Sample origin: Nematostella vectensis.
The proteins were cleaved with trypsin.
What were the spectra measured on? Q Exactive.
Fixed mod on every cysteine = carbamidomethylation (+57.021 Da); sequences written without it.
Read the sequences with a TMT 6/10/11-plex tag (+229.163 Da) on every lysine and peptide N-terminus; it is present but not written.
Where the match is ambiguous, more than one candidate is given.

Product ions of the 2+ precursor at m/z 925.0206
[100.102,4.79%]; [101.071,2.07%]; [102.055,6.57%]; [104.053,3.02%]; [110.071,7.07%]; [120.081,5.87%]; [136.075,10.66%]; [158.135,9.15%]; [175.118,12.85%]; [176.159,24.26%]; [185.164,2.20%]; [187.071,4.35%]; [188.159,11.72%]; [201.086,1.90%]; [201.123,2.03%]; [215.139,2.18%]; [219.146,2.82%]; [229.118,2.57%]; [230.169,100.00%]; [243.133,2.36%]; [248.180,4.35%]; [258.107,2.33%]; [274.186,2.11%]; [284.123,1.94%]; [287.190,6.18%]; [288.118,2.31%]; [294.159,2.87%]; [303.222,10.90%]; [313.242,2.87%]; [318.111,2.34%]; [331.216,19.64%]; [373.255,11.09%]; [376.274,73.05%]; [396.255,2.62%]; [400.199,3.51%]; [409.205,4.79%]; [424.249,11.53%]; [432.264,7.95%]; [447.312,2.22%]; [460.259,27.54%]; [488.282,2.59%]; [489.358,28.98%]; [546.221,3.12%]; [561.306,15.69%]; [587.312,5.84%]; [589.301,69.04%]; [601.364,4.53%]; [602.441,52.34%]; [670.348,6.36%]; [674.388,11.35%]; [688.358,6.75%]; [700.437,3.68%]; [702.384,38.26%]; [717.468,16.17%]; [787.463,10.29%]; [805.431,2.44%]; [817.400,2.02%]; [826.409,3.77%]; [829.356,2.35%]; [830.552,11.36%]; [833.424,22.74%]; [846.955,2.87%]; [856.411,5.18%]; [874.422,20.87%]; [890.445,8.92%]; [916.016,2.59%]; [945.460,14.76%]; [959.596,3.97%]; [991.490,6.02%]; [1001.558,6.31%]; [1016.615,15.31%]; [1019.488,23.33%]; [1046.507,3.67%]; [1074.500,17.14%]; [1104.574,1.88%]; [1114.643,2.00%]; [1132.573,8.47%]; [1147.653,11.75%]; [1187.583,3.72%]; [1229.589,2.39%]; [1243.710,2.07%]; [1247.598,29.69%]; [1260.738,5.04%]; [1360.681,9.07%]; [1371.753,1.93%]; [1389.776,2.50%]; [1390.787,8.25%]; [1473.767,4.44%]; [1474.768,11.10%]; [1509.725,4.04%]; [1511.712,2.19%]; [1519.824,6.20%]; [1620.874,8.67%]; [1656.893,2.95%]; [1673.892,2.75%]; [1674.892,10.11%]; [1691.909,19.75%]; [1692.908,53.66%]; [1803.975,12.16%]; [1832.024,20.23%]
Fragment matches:
m/z 376.274: y1 +K
m/z 489.358: y2 +L
m/z 602.441: y3 +L
m/z 717.468: y4 +D
m/z 830.552: y5 +I
m/z 959.596: y6 +E
m/z 1016.615: y7 +G
m/z 1147.653: y8 +M
m/z 1260.738: y9 +I
m/z 1389.776: y10 +E
m/z 331.216: b1 +T
m/z 460.259: b2 +E
m/z 589.301: b3 +E
m/z 702.384: b4 +I
m/z 833.424: b5 +M
m/z 890.445: b6 +G
m/z 1019.488: b7 +E
m/z 1132.573: b8 +I
m/z 1247.598: b9 +D
m/z 1360.681: b10 +L
m/z 1473.767: b11 +L
m/z 700.437: y4-NH3
m/z 1243.710: y9-NH3
m/z 1229.589: b9-H2O
m/z 303.222: a1
m/z 432.264: a2
m/z 561.306: a3
m/z 674.388: a4
m/z 805.431: a5
m/z 991.490: a7
m/z 1104.574: a8
m/z 916.016: precursor-H2O(2+)
m/z 187.071: int GE
m/z 201.123: int ID-CO
m/z 215.139: int EI-CO
m/z 229.118: int ID
m/z 243.133: int EI
m/z 318.111: int MGE
m/z 102.055: immonium E
m/z 104.053: immonium M
m/z 230.169: tag ion
Rank 1: TEEIMGEIDLLK
How sure: confident, 99%
Modified residues: only the fixed ones
Elemental formula: C76[13C]8H143N15[15N]2O26S
Mass error: -2.9 ppm
Explained intensity: 60%
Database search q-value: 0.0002
Source protein: NADP-dependent oxidoreductase domain-containing protein (NEMVEDRAFT_v1g166341, A7S4K0)
Protein positions: 49-60
Organism: Nematostella vectensis